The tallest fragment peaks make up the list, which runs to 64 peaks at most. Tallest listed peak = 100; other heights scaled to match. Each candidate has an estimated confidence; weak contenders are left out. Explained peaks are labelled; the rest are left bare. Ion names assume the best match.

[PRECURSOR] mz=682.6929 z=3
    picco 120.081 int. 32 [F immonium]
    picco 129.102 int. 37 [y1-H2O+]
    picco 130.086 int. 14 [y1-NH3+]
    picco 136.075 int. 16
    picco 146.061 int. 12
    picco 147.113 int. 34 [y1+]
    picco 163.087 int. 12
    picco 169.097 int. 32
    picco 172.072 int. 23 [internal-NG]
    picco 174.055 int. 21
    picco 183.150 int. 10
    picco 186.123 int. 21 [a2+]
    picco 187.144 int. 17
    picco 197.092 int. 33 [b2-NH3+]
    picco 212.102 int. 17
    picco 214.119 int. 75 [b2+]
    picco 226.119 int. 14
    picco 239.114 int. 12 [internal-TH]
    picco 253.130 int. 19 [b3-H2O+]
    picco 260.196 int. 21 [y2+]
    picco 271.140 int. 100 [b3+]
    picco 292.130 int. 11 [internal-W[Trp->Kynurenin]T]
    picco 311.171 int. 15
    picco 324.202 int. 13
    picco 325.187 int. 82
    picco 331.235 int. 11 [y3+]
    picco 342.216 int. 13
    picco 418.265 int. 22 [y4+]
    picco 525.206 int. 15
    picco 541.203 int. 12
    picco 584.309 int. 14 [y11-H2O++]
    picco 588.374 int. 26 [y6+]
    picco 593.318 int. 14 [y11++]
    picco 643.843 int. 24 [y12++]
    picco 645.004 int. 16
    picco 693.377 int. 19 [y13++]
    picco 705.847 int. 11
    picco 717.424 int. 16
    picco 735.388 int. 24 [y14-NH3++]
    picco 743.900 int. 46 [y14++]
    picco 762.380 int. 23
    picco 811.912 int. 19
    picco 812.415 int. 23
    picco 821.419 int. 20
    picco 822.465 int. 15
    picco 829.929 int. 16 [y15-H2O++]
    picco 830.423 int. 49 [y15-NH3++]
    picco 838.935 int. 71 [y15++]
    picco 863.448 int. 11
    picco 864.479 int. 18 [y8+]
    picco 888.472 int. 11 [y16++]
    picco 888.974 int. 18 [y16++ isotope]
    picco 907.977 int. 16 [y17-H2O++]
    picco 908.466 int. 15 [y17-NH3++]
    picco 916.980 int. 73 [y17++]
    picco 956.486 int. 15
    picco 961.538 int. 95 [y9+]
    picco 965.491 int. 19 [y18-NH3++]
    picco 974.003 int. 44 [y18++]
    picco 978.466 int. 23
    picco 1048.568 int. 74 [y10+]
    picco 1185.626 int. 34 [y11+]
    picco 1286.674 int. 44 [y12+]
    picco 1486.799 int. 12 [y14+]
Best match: VNGVW[Trp->Kynurenin]TVTHSPFEGLSALK
Match confidence: probable, 90%
Competing matches: none in contention
Chemical formula: C93H144N24O28
Monoisotopic mass: 2045.0582 Da
Precursor mass error: -0.6 ppm
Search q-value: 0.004
Protein match: DNA, SC111 (AO090701000400, Q2U8K3)
Residues: 334-352
Taxon: Aspergillus oryzae
Neutral mass: 2045.057 Da

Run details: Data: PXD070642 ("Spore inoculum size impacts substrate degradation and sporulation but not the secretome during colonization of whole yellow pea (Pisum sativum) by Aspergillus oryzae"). Organisms in this study: Lathyrus oleraceus and Aspergillus oryzae RIB40. Proteolytic enzyme: trypsin. Data acquired on Orbitrap Exploris 480.